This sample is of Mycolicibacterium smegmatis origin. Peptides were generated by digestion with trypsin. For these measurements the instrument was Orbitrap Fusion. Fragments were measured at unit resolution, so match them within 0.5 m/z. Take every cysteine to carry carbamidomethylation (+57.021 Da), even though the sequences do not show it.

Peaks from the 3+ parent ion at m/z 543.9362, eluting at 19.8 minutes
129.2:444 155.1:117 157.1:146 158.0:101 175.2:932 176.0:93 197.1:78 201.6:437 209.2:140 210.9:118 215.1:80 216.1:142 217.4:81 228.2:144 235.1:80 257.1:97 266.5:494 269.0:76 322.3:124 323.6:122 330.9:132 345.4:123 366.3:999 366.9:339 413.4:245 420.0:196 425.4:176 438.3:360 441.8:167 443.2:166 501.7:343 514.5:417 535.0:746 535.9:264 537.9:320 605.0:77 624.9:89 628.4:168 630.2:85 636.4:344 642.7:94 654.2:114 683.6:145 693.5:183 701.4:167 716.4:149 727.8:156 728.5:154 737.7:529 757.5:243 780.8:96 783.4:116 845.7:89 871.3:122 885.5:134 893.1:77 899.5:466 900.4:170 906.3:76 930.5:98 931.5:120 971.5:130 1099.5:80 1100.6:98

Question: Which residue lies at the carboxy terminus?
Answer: The residue is arginine (R).

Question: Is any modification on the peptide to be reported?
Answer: No, none.

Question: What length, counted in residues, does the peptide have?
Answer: A total of 14 residues.

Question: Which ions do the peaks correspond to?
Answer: 175.2: y1; 201.6: y3 2+; 266.5: y4 2+; 330.9: y5 2+; 366.3: y6 2+; 501.7: y9 2+; 425.4: y11 3+; 228.2: b2; 257.1: b4 2+; 628.4: b5; 899.5: b8; 1099.5: b10; 157.1: y1-H2O; 900.4: b8 13C

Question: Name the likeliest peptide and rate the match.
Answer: VQERDGVDAEEARR
Reliability: 99%

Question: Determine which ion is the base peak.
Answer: The ion y6 2+ accounts for m/z 366.3: the last 6 residues (AEEARR), charge 2+.

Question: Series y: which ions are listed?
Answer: y1, y3, y4, y5, y6, y9 and y11.